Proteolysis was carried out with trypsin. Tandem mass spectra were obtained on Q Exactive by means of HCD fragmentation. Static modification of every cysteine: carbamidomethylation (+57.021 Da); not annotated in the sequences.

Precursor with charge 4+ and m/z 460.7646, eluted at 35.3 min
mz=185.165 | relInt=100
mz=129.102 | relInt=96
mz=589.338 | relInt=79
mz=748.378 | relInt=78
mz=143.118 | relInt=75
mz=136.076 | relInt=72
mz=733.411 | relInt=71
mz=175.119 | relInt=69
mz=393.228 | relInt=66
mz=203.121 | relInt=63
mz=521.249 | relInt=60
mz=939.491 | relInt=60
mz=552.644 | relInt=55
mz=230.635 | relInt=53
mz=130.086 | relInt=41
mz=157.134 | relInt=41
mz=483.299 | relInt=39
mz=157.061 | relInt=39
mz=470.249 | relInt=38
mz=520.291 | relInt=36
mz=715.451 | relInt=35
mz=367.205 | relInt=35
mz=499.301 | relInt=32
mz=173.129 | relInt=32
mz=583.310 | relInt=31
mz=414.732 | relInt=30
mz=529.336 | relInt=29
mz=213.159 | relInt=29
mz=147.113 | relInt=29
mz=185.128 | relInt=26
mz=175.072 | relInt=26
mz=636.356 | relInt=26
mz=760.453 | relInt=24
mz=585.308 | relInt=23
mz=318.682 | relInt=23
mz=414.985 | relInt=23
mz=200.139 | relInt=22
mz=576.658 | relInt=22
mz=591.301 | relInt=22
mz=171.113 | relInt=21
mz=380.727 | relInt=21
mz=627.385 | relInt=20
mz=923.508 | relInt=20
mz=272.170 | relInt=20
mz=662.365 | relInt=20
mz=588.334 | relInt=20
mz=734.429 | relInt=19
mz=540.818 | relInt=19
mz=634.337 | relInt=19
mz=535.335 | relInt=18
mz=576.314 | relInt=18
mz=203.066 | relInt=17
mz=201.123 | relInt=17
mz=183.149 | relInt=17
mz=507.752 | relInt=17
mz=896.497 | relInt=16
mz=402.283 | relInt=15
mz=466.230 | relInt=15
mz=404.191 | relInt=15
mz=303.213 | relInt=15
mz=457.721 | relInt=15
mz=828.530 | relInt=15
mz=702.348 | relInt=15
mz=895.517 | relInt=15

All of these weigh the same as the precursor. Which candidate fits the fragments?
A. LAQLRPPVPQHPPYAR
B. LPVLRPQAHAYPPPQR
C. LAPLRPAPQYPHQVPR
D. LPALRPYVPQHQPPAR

C, i.e. LAPLRPAPQYPHQVPR.

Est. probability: 99%
Labelled peaks:
ion	m/z
Y immonium	136.076
a2	157.134
y1	175.119
b2	185.128
y2	272.170
y5^2+	318.682
y6^2+	367.205
y14^4+	414.732
y14^4+ isotope	414.985
y4	499.301
y13^3+	520.291
internal PLRPA	535.335
y14^3+	552.644
y15^3+	576.314
y5	636.356
b12-H2O^2+	662.365
y6	733.411